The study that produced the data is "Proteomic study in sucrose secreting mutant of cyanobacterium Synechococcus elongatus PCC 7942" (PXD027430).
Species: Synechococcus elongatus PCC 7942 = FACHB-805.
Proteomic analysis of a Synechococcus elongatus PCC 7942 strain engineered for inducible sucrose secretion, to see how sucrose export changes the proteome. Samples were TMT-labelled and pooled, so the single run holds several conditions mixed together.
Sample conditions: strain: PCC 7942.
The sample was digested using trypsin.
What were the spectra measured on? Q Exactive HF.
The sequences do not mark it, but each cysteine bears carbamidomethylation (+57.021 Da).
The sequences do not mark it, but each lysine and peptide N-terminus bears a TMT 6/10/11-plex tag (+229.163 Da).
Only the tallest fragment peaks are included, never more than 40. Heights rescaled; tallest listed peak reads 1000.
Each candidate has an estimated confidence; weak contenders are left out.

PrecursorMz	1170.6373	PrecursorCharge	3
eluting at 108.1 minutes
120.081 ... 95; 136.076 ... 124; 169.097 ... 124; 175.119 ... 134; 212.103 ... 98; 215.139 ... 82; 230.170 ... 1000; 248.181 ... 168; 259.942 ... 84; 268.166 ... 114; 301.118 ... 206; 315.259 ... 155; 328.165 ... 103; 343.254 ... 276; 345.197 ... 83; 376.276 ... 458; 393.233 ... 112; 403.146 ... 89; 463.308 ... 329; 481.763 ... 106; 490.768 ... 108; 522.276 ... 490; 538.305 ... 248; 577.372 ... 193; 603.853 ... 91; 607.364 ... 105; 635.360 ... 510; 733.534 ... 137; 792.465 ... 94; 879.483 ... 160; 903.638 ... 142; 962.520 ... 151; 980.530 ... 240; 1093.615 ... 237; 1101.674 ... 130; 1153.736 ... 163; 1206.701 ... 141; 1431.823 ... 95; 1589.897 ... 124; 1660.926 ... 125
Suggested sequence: YELPFTLLTDADAAVASAYDSYGLKK
Confidence: high, 99%
Mods: only the fixed ones | Formula: C154[13C]12H256N31[15N]3O48 | Theoretical neutral mass: 3508.8950 Da | Explained intensity: 65% | From protein: thioredoxin-dependent peroxiredoxin (Synpcc7942_1806, Q31M83) | Location: 84-109 | Organism: Synechococcus elongatus | Observed mass: 3508.890 Da | Stretches of unproven order: P4-F5, T9-V15, S17-A18, Y19-D20, S21-Y22, G23-L24
Interpreted peaks:
  230.170 tag ion
  635.360 b3
  522.276 b2
  376.276 y1
  980.530 b6
  1093.615 b7
  577.372 y6^2+
  1153.736 y6
  879.483 b5
  962.520 b6-H2O
  903.638 y4
  1206.701 b8
  733.534 y2
  1660.926 y11
  136.076 Imm-Y
  1589.897 y10
  393.233 b1
  607.364 a3
  120.081 Imm-F
  1431.823 y8
  403.146 int(TDAD)
  215.139 int(TL)